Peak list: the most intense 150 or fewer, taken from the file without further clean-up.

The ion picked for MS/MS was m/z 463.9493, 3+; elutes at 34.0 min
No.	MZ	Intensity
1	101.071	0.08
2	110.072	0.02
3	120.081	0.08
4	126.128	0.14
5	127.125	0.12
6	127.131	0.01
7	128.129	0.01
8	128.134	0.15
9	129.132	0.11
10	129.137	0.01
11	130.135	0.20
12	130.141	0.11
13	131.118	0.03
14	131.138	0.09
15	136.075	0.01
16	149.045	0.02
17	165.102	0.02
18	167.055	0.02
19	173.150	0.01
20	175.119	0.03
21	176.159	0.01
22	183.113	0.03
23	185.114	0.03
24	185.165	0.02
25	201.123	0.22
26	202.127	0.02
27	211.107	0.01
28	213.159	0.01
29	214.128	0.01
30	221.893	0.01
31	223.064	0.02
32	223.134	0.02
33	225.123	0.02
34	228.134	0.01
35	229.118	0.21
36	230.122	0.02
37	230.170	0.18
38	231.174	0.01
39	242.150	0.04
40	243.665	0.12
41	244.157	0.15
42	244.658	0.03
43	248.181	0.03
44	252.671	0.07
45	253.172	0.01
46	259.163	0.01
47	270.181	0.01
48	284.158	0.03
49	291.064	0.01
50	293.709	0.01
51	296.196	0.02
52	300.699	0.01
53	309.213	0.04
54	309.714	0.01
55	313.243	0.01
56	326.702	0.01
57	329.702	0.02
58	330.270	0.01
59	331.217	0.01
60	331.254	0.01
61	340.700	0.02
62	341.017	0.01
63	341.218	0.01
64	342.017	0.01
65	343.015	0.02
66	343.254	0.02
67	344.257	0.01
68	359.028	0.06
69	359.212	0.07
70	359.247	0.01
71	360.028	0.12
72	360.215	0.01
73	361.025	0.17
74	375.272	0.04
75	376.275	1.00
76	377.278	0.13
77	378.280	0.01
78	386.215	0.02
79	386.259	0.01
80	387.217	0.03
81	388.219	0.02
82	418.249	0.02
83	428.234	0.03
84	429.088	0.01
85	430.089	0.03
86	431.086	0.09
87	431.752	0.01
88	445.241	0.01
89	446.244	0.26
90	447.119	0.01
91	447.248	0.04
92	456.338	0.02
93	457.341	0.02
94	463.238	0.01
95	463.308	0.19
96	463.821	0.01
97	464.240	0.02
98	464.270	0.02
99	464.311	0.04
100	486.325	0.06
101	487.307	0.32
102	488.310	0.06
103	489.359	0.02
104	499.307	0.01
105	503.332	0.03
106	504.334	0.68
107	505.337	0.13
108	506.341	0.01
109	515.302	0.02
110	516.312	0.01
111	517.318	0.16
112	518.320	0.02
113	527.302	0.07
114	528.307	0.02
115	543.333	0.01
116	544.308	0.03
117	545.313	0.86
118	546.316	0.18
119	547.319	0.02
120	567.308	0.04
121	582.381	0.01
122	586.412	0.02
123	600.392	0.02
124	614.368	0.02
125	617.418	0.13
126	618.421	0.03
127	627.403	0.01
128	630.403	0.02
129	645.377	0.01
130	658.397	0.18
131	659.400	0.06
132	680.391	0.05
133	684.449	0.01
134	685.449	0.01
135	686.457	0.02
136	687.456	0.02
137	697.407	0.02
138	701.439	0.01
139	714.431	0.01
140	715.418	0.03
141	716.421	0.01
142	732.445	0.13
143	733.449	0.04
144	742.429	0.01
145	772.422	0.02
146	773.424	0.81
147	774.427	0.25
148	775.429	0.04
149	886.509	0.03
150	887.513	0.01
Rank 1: [TMT6plex]-ESVIDLQK[TMT6plex]
Conf.: 99%
Modifications: a TMT 6/10/11-plex tag on the N-terminus and a TMT 6/10/11-plex tag on K8
Error: -1.4 ppm
Explained intensity: 78%
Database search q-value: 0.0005
Measured neutral mass: 1388.826 Da
Residues whose order the peaks leave open: none
Identified fragments: 101.07 (immonium Q) | 126.13 (reporter ion) | 127.13 (reporter ion) | 127.13 (reporter ion) | 128.13 (reporter ion) | 128.13 (reporter ion) | 129.13 (reporter ion) | 129.14 (reporter ion) | 130.14 (reporter ion) | 130.14 (reporter ion) | 131.14 (reporter ion) | 185.17 (int(VI-CO)) | 201.12 (int(ID-CO)) | 202.13 (int(ID-CO) isotope) | 213.16 (int(VI)) | 229.12 (int(ID)) | 230.12 (int(ID) isotope) | 230.17 (whole tag) | 231.17 (whole tag isotope) | 242.15 (int(LQ)) | 244.16 (y2-NH3++) | 244.66 (y2-NH3++ isotope) | 252.67 (y2++) | 253.17 (y2++ isotope) | 300.70 (y3-NH3++) | 309.21 (y3++) | 309.71 (y3++ isotope) | 331.22 (a1+) | 359.21 (b1+) | 359.25 (y1-NH3+) | 360.22 (b1+ isotope) | 376.28 (y1+) | 377.28 (y1+ isotope) | 378.28 (y1+ 2nd isotope) | 418.25 (a2+) | 428.23 (b2-H2O+) | 446.24 (b2+) | 447.25 (b2+ isotope) | 486.33 (y2-H2O+) | 487.31 (y2-NH3+) | 488.31 (y2-NH3+ isotope) | 504.33 (y2+) | 505.34 (y2+ isotope) | 506.34 (y2+ 2nd isotope) | 517.32 (a3+) | 518.32 (a3+ isotope) | 527.30 (b3-H2O+) | 528.31 (b3-H2O+ isotope) | 545.31 (b3+) | 546.32 (b3+ isotope) | 547.32 (b3+ 2nd isotope) | 600.39 (y3-NH3+) | 617.42 (y3+) | 618.42 (y3+ isotope) | 630.40 (a4+) | 658.40 (b4+) | 659.40 (b4+ isotope) | 714.43 (y4-H2O+) | 715.42 (y4-NH3+) | 716.42 (y4-NH3+ isotope) | 732.45 (y4+) | 733.45 (y4+ isotope) | 773.42 (b5+) | 774.43 (b5+ isotope) | 775.43 (b5+ 2nd isotope) | 886.51 (b6+) | 887.51 (b6+ isotope)

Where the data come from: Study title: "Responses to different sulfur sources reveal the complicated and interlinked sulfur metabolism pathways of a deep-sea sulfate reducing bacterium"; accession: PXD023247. The sample was obtained from Oceanidesulfovibrio marinus. Conditions of this sample: run type: fraction series; strain: CS1; material: cells. Enzymatic digestion was performed using trypsin. Spectra were acquired by HCD fragmentation; the instrument was Q Exactive Plus.